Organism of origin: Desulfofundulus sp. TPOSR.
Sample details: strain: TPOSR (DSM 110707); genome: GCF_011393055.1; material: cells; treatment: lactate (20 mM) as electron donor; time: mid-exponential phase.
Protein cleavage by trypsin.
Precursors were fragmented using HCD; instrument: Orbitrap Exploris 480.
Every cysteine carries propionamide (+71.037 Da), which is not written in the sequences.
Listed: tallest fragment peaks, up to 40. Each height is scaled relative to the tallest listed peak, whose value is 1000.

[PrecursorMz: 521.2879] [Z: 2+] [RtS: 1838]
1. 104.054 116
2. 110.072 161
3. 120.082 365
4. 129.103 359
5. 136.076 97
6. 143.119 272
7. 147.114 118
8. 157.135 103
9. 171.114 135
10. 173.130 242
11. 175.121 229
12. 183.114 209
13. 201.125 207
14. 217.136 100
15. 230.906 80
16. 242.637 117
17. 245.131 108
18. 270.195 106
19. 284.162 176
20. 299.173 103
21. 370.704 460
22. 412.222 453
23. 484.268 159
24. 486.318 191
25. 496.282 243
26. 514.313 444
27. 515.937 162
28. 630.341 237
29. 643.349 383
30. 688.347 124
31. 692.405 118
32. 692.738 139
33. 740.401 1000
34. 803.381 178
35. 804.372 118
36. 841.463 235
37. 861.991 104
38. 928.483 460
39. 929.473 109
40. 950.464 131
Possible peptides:
  LSTPFFTTK (near certain, 99%)
Molecular formula: C50H76N10O14
Explained intensity: 55%
Bonds covered: 6 of 8
Protein match: histidine kinase (SAMN02745219_00285, A0A1M6B2K0)
Assignments: y6 740.401, y6++ 370.704, y8 928.483, y7-H2O++ 412.222, y5 643.349, Imm-F 120.082, y1-H2O 129.103, y4 496.282, a2 173.130, b2-H2O 183.114, b2 201.125, b3-H2O 284.162, y1 147.114, PF internal 245.131, PF-CO internal 217.136